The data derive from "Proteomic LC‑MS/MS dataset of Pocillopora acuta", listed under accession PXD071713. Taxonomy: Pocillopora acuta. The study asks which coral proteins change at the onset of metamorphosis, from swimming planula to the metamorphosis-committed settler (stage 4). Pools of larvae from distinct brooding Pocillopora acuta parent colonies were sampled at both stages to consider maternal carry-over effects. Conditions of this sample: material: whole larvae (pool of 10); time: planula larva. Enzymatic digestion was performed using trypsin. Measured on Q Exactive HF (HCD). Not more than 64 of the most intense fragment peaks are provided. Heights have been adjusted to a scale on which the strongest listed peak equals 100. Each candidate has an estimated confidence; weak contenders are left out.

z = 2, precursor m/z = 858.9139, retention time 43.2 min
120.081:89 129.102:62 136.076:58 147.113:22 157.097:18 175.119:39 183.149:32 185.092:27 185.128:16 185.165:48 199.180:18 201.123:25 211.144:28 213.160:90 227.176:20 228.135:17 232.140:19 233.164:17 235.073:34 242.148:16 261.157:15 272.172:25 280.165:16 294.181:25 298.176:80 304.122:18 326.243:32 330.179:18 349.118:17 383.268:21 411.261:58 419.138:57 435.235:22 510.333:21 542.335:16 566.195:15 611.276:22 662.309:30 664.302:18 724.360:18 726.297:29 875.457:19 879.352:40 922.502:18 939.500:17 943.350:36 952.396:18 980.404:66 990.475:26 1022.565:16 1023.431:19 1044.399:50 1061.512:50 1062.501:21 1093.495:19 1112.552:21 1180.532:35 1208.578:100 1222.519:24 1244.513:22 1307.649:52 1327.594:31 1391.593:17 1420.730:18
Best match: VIIFSITGC(+57.02)PFC(+57.02)M(+15.99)R [confident, 99%]
Mods: carbamidomethylation on C9, carbamidomethylation on C12 and oxidation on M13
Formula: C76H121N19O20S3
Monoisotopic mass: 1715.8197 Da
Precursor error: -3.8 ppm
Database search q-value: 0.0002
Residues whose order the peaks leave open: V1-I2, S5-I6, G8-C9, P10-M13
Explained peaks:
175.12  y1+
726.30  y5+
943.35  y7+
1044.40  y8+
1244.51  y10+
1391.59  y11+
213.16  b2+
326.24  b3+
662.31  y5-CH4SO+
879.35  y7-CH4SO+
980.40  y8-CH4SO+
1093.50  y9-CH4SO+
1327.59  y11-CH4SO+
542.34  b5-H2O+
185.17  a2+
120.08  F immonium